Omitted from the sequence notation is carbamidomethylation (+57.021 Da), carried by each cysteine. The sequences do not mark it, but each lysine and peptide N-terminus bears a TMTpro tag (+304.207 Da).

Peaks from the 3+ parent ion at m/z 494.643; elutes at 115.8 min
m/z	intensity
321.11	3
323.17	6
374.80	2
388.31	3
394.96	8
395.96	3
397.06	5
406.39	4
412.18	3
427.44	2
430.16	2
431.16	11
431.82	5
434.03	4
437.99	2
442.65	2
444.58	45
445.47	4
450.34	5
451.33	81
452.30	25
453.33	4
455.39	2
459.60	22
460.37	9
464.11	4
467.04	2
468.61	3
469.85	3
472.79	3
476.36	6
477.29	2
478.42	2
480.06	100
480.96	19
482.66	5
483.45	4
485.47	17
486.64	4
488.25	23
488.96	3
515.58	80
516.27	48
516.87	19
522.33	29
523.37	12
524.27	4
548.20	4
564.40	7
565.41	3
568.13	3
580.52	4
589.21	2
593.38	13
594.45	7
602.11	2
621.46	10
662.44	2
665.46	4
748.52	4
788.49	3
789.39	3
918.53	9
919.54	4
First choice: DSGALLGLK, probability 65% or IPSNTTLK, probability 5%
Another sequence also explains some of the peaks.
Annotated peaks, assuming the first:
321.11	3	?
323.17	6	?
374.80	2	?
388.31	3	?
394.96	8	?
395.96	3	?
397.06	5	?
406.39	4	?
412.18	3	?
427.44	2	?
430.16	2	?
431.16	11	b6++
431.82	5	?
434.03	4	?
437.99	2	?
442.65	2	?
444.58	45	?
445.47	4	?
450.34	5	?
451.33	81	y1+
452.30	25	y1+ 13C
453.33	4	?
455.39	2	?
459.60	22	b7++ or y6++
460.37	9	?
464.11	4	?
467.04	2	?
468.61	3	?
469.85	3	?
472.79	3	?
476.36	6	?
477.29	2	?
478.42	2	?
480.06	100	?
480.96	19	?
482.66	5	?
483.45	4	?
485.47	17	?
486.64	4	?
488.25	23	y7++
488.96	3	?
515.58	80	?
516.27	48	b8++
516.87	19	?
522.33	29	?
523.37	12	?
524.27	4	?
548.20	4	?
564.40	7	?
565.41	3	?
568.13	3	?
580.52	4	?
589.21	2	?
593.38	13	?
594.45	7	?
602.11	2	?
621.46	10	y3+
662.44	2	?
665.46	4	?
748.52	4	b5+
788.49	3	?
789.39	3	?
918.53	9	b7+
919.54	4	b7+ 13C

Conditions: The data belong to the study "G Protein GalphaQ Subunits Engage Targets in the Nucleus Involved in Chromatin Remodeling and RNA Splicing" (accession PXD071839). Sample species: Homo sapiens. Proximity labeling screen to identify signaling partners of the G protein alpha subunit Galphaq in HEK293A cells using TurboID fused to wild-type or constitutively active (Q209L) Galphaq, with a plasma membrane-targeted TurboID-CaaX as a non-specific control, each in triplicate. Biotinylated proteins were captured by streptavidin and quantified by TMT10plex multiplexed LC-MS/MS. Experimental condition: strain: HEK293A; material: cells; extract: streptavidin pulldown of biotinylated proteins; multiplexed conditions: Galphaq(Q209L)-TurboID, Galphaq(wild type)-TurboID, TurboID-CaaX control. Proteins were proteolysed with trypsin. The spectra come from Orbitrap Fusion, and fragmentation was by CID. Fragment tolerance: 0.5 m/z.